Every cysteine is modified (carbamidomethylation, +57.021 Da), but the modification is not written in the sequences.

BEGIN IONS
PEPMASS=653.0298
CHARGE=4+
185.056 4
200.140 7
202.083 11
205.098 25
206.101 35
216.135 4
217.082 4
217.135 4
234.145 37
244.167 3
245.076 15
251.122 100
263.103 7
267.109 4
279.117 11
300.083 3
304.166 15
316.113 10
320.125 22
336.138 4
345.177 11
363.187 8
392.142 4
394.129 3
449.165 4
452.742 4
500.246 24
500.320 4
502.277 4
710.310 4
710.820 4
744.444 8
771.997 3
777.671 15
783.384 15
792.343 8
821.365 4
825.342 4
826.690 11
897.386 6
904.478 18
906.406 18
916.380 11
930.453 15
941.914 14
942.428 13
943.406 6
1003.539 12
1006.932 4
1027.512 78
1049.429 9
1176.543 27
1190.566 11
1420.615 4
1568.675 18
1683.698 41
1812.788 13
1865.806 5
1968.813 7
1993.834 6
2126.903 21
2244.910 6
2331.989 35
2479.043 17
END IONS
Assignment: MFGFDEAKDNYDNAYRGDHESK
Confidence: firm
Alternatives: n/a
Mods: none; Formula: C112H157N31O40S; Calculated monoisotopic mass: 2608.0925 Da; Precursor mass error: -0.9 ppm; Cleavages seen: 12 of 21; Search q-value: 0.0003; Neutral mass: 2608.090 Da; Order taken from the database: D5-E6, N10-D12, N13-D18, S21-K22
Annotated peaks:
mz,ion
251.12,a2+
1683.70,y14+
234.15,y2+
1176.54,y10+
205.10,int. FG
500.25,y4+
320.13,int. GFD
2126.90,y18+
1568.68,y13+
906.41,y15++
777.67,y20+++
245.08,int. DE
941.91,y16++
826.69,y21+++
345.18,y3-H2O+
279.12,b2+
316.11,int. DEA
363.19,y3+
263.10,int. FD
200.14,int. AK
897.39,y15-H2O++
1865.81,y16-NH3+
336.14,b3+
449.17,int. GFDE
216.14,y2-H2O+
217.08,int. ES
267.11,int. HE

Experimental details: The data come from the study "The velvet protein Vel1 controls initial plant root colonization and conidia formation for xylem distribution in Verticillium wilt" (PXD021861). The biological source of the sample is Verticillium dahliae JR2. Conditions of this sample: strain: JR2; material: mycelium; medium: potato dextrose medium; time: 72 h growth; extract: GFP-Trap affinity pull-down. Cleavage enzyme: trypsin. Note that the instrument was Q Exactive HF. Processing: isotope clusters collapsed and converted to charge 1; other peaks left as measured.